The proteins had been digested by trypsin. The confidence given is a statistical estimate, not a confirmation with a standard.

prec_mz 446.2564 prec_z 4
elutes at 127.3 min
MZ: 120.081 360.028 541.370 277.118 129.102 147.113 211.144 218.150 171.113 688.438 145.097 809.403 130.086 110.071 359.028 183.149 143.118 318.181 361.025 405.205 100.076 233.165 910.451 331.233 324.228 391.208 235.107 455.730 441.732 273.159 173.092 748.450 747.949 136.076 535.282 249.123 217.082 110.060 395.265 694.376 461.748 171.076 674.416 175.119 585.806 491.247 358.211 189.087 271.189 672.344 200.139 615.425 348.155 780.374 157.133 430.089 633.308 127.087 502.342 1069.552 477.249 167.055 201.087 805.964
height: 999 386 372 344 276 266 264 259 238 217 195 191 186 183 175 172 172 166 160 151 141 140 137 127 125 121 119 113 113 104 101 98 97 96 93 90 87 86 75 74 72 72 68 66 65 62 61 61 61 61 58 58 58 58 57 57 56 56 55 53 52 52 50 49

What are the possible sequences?
ATDFVRPGHIFPLIAK (confident, 99%)

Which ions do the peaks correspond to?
[(147.113, "y1"), (218.150, "y2"), (331.233, "y3"), (541.370, "y5"), (271.189, "y5++"), (688.438, "y6"), (674.416, "y12++"), (747.949, "y13++"), (173.092, "b2"), (491.247, "b9++"), (129.102, "y1-H2O"), (130.086, "y1-NH3"), (200.139, "y2-H2O"), (672.344, "b6-H2O"), (145.097, "a2"), (324.228, "internal-PLI"), (358.211, "internal-IFP"), (395.265, "internal-PLIA"), (110.071, "H immonium"), (120.081, "F immonium"), (748.450, "y13++ isotope")]

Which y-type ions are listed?
y1, y2, y3, y5, y6, y12 and y13.